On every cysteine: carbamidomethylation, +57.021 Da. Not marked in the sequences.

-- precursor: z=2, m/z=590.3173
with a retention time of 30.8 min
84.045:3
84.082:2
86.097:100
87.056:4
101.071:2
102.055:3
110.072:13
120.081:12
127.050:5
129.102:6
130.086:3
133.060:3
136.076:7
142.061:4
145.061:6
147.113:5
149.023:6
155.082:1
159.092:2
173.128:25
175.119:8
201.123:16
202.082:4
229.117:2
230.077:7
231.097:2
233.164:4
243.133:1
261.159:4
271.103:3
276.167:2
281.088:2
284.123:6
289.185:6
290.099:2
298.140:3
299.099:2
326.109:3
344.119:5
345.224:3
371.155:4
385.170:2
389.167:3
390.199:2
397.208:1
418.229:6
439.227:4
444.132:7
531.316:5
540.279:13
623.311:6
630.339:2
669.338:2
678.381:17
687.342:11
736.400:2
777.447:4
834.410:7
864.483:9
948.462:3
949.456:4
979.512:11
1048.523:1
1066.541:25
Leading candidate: ISDSVFLEAAK, probability 0.99
Modifications: none
Error: +1.5 ppm
Intensity explained: 63%
Bonds covered: 9 of 10
Source protein: NAD-dependent malic enzyme, mitochondrial (ME2, P23368)
Position in protein: 486-496
Residues the ladder does not order: none
Assignments: 84.045 (immonium E-H2O) | 84.082 (immonium K-NH3) | 86.097 (immonium L/I) | 102.055 (immonium E) | 120.081 (immonium F) | 129.102 (y1-H2O) | 130.086 (y1-NH3) | 147.113 (y1) | 173.128 (a2) | 201.123 (b2) | 233.164 (int FL-CO) | 243.133 (int LE) | 261.159 (int FL) | 289.185 (y3) | 290.099 (int SDS) | 298.140 (b3-H2O) | 385.170 (b4-H2O) | 389.167 (int SDSV) | 418.229 (y4) | 531.316 (y5) | 678.381 (y6) | 777.447 (y7) | 864.483 (y8) | 979.512 (y9) | 1048.523 (y10-H2O) | 1066.541 (y10)

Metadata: Taxon: Homo sapiens. MS/MS fragmentation: HCD.